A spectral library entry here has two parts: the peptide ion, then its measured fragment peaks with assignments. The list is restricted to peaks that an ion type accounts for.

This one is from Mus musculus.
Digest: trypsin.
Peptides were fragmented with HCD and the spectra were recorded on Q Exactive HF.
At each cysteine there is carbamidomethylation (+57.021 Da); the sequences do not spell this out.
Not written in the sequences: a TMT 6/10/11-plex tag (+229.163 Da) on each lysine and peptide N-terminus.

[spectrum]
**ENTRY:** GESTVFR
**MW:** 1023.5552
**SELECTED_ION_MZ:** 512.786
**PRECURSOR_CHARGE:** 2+
120.08 = 816 (imm(F)); 157.11 = 27 (y1-H2O); 158.09 = 338 (y1-NH3); 175.12 = 999 (y1); 201.12 = 26 (int TV); 230.17 = 563 (tag ion);
287.19 = 35 (b1); 305.16 = 303 (y2-NH3); 322.19 = 102 (y2); 388.24 = 102 (a2); 404.23 = 27 (y3-NH3); 416.23 = 170 (b2);
421.26 = 32 (y3); 475.27 = 65 (a3); 485.26 = 70 (b3-H2O); 503.27 = 287 (b3); 522.31 = 28 (y4); 576.32 = 315 (a4);
586.30 = 285 (b4-H2O); 591.32 = 27 (y5-H2O); 604.31 = 739 (b4); 609.34 = 253 (y5); 675.39 = 167 (a5); 703.38 = 153 (b5);
738.38 = 24 (y6)
Chance of being right: 0.99

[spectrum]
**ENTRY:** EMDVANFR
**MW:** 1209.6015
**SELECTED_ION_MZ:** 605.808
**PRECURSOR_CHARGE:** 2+
120.08 = 710 (imm(F)); 157.11 = 39 (y1-H2O); 158.09 = 406 (y1-NH3); 171.11 = 42 (int VA); 175.12 = 999 (y1); 186.09 = 101 (int AN);
230.17 = 994 (tag ion); 234.12 = 174 (int NF-CO); 247.07 = 133 (int MD); 262.12 = 116 (int NF); 285.16 = 39 (int VAN); 305.16 = 256 (y2-NH3);
322.19 = 111 (y2); 331.22 = 215 (a1); 346.14 = 115 (int MDV); 359.21 = 376 (b1); 419.20 = 229 (y3-NH3); 490.25 = 142 (b2);
507.27 = 94 (y4); 704.35 = 554 (b4); 721.36 = 41 (y6); 775.39 = 315 (b5); 852.40 = 216 (y7); 861.44 = 39 (a6);
889.43 = 214 (b6)
Chance of being right: 0.99

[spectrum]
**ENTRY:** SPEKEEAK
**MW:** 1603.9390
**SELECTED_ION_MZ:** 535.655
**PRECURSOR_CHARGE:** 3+
230.17 = 999 (tag ion); 289.21 = 186 (a1); 317.20 = 248 (b1); 376.28 = 122 (y1); 447.31 = 154 (y2); 515.30 = 55 (b5^2);
531.83 = 35 (y5^2); 543.30 = 51 (b3); 576.36 = 114 (y3); 579.82 = 16 (b6^2); 644.88 = 110 (y7^2); 705.40 = 75 (y4);
842.44 = 39 (int PEKEE)
Chance of being right: 0.99

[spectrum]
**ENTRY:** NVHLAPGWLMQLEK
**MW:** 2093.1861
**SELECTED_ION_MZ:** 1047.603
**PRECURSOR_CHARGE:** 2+
155.08 = 42 (int PG); 159.09 = 142 (imm(W)); 223.16 = 49 (int HL-CO); 230.17 = 901 (tag ion); 237.13 = 70 (int VH); 244.11 = 35 (int GW);
251.15 = 79 (int HL); 260.11 = 35 (int MQ); 316.22 = 141 (a1); 341.16 = 191 (int PGW); 344.21 = 844 (b1); 350.22 = 42 (int VHL);
357.19 = 36 (int GWL); 373.19 = 40 (int LMQ); 376.28 = 368 (y1); 415.29 = 471 (a2); 443.28 = 815 (b2); 454.24 = 132 (int PGWL);
487.31 = 36 (y2-H2O); 505.32 = 191 (y2); 552.35 = 336 (a3); 563.31 = 32 (b3-NH3); 580.34 = 999 (b3); 585.28 = 48 (int PGWLM);
618.40 = 161 (y3); 665.43 = 115 (a4); 693.42 = 460 (b4); 713.34 = 57 (int PGWLMQ); 728.45 = 31 (y4-H2O); 729.43 = 32 (y4-NH3);
736.47 = 34 (a5); 746.46 = 91 (y4); 764.46 = 285 (b5); 877.50 = 134 (y5); 990.59 = 48 (y6); 991.59 = 54 (y6 M+1);
1330.74 = 128 (y9); 1401.77 = 35 (y10)
Chance of being right: 0.99

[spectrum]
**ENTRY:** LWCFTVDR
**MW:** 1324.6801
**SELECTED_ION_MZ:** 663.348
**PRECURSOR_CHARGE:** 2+
120.08 = 283 (imm(F)); 133.04 = 35 (imm(C(cam))); 157.11 = 30 (y1-H2O); 158.09 = 211 (y1-NH3); 159.09 = 328 (imm(W)); 175.12 = 999 (y1);
230.17 = 963 (tag ion); 273.12 = 134 (y2-NH3); 280.11 = 89 (int CF-CO); 290.15 = 36 (y2); 308.11 = 57 (int CF); 315.26 = 263 (a1);
319.12 = 26 (int WC-CO); 343.25 = 405 (b1); 347.12 = 135 (int WC); 389.21 = 29 (y3); 391.14 = 125 (int CFT-H2O); 409.15 = 89 (int CFT);
490.26 = 36 (y4); 501.34 = 65 (a2); 529.33 = 192 (b2); 637.33 = 68 (y5); 661.37 = 63 (a3); 689.36 = 282 (b3);
797.36 = 74 (y6); 808.44 = 36 (a4); 836.43 = 91 (b4); 919.47 = 62 (b5-H2O); 937.48 = 24 (b5); 983.44 = 108 (y7)
Chance of being right: 0.99